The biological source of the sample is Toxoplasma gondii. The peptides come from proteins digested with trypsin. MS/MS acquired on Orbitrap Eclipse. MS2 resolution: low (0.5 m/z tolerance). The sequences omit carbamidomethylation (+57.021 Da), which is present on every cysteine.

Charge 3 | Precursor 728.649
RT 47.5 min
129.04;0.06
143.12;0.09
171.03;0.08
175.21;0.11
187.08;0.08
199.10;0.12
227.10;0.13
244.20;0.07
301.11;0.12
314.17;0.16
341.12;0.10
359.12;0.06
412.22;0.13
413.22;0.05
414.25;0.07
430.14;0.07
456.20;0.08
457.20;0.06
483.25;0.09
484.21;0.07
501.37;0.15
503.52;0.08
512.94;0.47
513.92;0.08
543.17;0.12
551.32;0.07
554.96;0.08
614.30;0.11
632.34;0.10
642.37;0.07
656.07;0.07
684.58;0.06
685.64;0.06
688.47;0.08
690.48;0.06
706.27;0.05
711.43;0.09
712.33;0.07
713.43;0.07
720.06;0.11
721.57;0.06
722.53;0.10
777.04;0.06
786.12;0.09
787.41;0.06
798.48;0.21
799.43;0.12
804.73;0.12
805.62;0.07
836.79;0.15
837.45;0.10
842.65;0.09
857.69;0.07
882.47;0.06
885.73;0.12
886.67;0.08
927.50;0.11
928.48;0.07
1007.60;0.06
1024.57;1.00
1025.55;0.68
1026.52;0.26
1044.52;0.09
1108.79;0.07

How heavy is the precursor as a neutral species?
Computed: 2182.925 Da. Method: (m/z − 1.00728) × 3.

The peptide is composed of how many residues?
The peptide has 21 residues.

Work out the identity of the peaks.
175.21  y1+ +R
551.32  y5+
711.43  y6+ +C
798.48  y7+ +S
927.50  y8+ +E
1024.57  y9+ +P
512.94  y9++
842.65  y15++
187.08  b2+ +AD
359.12  b4+ +AT
430.14  b5+ +A
501.37  b6+ +A
1007.60  y9-NH3+
412.22  b5-H2O+
483.25  b6-H2O+
799.43  y7+ isotope
928.48  y8+ isotope
1025.55  y9+ isotope

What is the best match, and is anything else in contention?
ADATAAPESCSVPESCASFAR
Probability: 0.99

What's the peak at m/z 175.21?
The signal at m/z 175.21 corresponds to y1+, namely the last residue (R), charge 1+.

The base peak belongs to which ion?
m/z 1024.57 is labelled y9+, which refers to the last 9 residues (PESCASFAR), charge 1+.

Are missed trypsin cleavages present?
No, none.